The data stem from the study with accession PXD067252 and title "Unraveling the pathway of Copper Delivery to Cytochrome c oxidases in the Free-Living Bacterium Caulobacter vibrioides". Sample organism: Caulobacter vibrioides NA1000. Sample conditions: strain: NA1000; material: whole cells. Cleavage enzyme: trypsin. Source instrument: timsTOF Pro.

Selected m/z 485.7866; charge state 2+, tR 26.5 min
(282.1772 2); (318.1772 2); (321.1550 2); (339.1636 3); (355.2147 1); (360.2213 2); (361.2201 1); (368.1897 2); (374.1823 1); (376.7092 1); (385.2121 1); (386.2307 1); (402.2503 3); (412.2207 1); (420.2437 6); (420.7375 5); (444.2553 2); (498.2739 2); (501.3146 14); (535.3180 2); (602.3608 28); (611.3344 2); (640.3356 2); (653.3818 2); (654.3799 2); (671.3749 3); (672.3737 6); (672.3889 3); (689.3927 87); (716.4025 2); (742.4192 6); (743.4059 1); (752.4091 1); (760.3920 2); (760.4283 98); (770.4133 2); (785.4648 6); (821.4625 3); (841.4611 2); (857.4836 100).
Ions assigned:
  402.25 y3 +NLR
  501.31 y4 +V
  602.36 y5 +T
  689.39 y6 +S
  760.43 y7 +A
  857.48 y8 +P
  282.18 b3 +LPA
  671.37 y6-H2O
  672.37 y6-NH3
  742.42 y7-H2O
  743.41 y7-NH3
  420.24 y8-H2O^2
  420.74 y8-NH3^2
Match: LPASTVNLR, probability 99%
Theoretical neutral mass: 969.5607 Da
Mass error: -2.1 ppm
Bonds covered: 6 of 8
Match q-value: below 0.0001
Species: Caulobacter vibrioides
Stretches of unproven order: N7-R9